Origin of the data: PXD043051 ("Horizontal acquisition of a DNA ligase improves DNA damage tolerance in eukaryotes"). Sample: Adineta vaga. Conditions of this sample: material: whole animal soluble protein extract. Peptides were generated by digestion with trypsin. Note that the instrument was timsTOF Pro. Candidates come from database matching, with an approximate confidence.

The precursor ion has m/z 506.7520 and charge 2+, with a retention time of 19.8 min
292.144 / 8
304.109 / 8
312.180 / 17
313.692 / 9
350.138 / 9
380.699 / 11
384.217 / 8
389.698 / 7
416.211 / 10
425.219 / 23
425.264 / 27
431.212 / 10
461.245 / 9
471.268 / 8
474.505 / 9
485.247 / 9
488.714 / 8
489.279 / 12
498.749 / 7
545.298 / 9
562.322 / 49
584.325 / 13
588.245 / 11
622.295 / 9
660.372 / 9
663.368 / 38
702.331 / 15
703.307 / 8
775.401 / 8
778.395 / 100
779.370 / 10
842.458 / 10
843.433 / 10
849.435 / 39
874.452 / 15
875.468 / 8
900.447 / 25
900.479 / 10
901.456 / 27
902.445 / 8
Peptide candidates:
#1 YADTHLHR [0.99]
Modifications: none | Calculated mass: 1011.4886 Da | Matched intensity: 55% | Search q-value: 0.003 | Precursor neutral mass: 1011.489 Da | Cleavage: one end was not made by the enzyme | Order not shown by the fragments: H7-R8
Ions assigned: 312.180 y2, 350.138 b3, 380.699 y6-H2O++, 389.698 y6++, 416.211 y7-H2O++, 425.219 y7++, 425.264 y3, 545.298 y4-NH3, 562.322 y4, 588.245 b5, 663.368 y5, 778.395 y6, 849.435 y7